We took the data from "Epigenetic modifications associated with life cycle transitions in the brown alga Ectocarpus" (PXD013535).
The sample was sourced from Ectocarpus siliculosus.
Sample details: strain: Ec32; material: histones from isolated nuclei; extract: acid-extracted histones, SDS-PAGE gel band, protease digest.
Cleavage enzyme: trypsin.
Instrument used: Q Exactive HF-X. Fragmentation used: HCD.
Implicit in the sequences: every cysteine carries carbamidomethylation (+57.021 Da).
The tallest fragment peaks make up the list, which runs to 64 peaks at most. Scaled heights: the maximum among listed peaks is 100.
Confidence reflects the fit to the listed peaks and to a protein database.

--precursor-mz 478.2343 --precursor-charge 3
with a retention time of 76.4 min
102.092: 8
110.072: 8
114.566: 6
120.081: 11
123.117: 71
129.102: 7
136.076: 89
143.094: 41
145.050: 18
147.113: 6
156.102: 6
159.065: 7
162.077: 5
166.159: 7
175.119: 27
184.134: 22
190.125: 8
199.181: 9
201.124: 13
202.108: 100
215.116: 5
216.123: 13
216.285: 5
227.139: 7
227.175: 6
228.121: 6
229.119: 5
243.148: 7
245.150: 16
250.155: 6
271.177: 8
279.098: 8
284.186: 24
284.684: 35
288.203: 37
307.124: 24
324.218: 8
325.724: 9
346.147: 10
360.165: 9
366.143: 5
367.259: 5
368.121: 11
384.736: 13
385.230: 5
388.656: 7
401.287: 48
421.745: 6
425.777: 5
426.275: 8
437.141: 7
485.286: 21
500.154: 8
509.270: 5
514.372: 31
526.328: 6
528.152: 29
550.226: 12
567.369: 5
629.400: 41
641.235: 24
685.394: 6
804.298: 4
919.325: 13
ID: DDHCLYDLLIR (99%)
Theoretical neutral mass: 1431.6816 Da; Mass error: -0.4 ppm; Matched intensity: 36%; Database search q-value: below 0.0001; Organism: Ectocarpus siliculosus; Neutral mass: 1431.681 Da; Residues the ladder does not order: D1-H3
Assignments: [(110.072, "H immonium"), (136.076, "Y immonium"), (175.119, "y1+"), (271.177, "y2-NH3+"), (288.203, "y2+"), (368.121, "b3+"), (401.287, "y3+"), (500.154, "a4+"), (514.372, "y4+"), (528.152, "b4+"), (629.400, "y5+"), (641.235, "b5+"), (804.298, "b6+"), (919.325, "b7+")]